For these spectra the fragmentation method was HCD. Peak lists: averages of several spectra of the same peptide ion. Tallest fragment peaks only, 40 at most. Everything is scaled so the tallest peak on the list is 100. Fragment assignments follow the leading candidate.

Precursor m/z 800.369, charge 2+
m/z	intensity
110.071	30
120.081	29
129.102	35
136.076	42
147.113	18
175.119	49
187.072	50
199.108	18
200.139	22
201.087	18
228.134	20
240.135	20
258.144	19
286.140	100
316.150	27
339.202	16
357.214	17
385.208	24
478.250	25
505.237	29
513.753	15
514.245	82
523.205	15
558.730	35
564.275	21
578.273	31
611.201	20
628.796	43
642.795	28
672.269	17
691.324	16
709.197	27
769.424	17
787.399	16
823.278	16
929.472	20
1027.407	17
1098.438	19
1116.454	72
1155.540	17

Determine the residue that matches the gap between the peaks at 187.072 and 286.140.
The interval measures 99.068 and matches valine (V), residue mass 99.068.

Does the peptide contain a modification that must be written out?
Yes, list a potassium ion in place of a proton on D10.

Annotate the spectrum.
316.150 = y3 | 823.278 = y7 | 1116.454 = y10 | 187.072 = b2 | 286.140 = b3 | 385.208 = b4 | 1155.540 = b11 | 201.087 = y2-H2O | 709.197 = y6-NH3 | 1098.438 = y10-H2O | 258.144 = a3 | 357.214 = a4 | 672.269 = internal PPVPD[+37.9559]Q

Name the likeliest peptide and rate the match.
EGVVVPPVPDQEPEA plus a potassium ion in place of a proton (+37.956 Da), site not determined
Estimated confidence: 99%

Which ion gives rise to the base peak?
Ion: b3. m/z: 286.140. Corresponds to the first 3 residues (EGV), charge 1+.